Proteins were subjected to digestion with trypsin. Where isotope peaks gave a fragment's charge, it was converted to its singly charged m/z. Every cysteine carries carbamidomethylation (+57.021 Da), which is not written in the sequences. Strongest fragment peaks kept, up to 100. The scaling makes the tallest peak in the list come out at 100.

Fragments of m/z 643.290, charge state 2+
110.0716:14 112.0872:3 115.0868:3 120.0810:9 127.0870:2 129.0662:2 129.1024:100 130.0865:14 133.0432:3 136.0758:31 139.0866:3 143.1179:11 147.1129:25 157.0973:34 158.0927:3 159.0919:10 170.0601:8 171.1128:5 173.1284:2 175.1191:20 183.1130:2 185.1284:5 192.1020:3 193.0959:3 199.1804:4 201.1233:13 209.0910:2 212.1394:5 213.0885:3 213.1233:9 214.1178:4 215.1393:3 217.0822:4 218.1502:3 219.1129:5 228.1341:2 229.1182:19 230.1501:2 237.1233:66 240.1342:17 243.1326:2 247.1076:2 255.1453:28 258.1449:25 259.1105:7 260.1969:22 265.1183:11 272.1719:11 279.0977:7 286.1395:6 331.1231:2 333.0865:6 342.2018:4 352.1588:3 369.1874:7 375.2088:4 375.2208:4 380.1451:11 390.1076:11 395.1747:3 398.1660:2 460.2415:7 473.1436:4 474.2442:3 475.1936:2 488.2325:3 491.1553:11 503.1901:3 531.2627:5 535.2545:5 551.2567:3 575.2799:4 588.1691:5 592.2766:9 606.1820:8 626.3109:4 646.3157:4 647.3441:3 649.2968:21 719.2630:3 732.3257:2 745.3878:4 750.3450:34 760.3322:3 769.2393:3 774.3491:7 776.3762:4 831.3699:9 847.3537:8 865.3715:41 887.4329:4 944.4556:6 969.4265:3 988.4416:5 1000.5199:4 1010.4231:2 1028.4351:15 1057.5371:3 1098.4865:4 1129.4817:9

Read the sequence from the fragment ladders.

The neutral mass is 1284.565 Da for the 2+ precursor at m/z 643.290.

y ladder, read from the C-terminal end, beginning with water plus a proton (19.018):
y1 147.1129: +128.0951 = K
y2 260.1969: +113.0840 = L/I
y3 375.2208: +115.0239 = D
y4 535.2545: +160.0337 = C(+57.02)
y5 592.2766: +57.0221 = G
y6 649.2968: +57.0202 = G
y7 750.3450: +101.0482 = T
y8 865.3715: +115.0265 = D
y9 1028.4351: +163.0636 = Y
y10 1129.4817: +101.0466 = T
Step from the final y ion to the whole peptide (MH+): 156.09 = possibly R, or G + V (order not shown)

b ladder from the N-terminus, baseline proton = 1.007:
b(n) 157.0973: +156.0900 = possibly R, or G + V (order not shown)
b(n) 258.1449: +101.0476 = T

Reading, N- to C-terminus: [156.0900]TYDTGGCDLK (unresolved stretches are given as masses). L = Leu or Ile.

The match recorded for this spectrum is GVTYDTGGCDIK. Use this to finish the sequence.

GV accounts for the 156.0900 gap (calc. 156.090).
Total: 1284.566 Da calculated, 1284.565 Da from the precursor.

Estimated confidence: 85%
Alternatives: GVTYDTGGCDLK, 15%
Assignments (first sequence):
mz,ion
129.1024,a2
237.1233,TY-CO internal
865.3715,y8
157.0973,b2
750.3450,y7
136.0758,Y immonium
258.1449,b3
147.1129,y1
260.1969,y2
649.2968,y6
229.1182,DI internal
240.1342,b3-H2O
1028.4351,y9
130.0865,y1-NH3
201.1233,VT internal
265.1183,TY internal
380.1451,TYD internal
390.1076,GGCD internal
592.2766,y5
1129.4817,y10
847.3537,y8-H2O
279.0977,YD internal
333.0865,GCD internal
535.2545,y4
217.0822,DT internal
375.2208,y3
133.0432,C(cam) immonium
139.0866,b2-H2O
173.1284,VT-CO internal
183.1130,VT-H2O internal
230.1501,a3
1010.4231,y9-H2O
247.1076,TY-H2O internal
331.1231,DTGG internal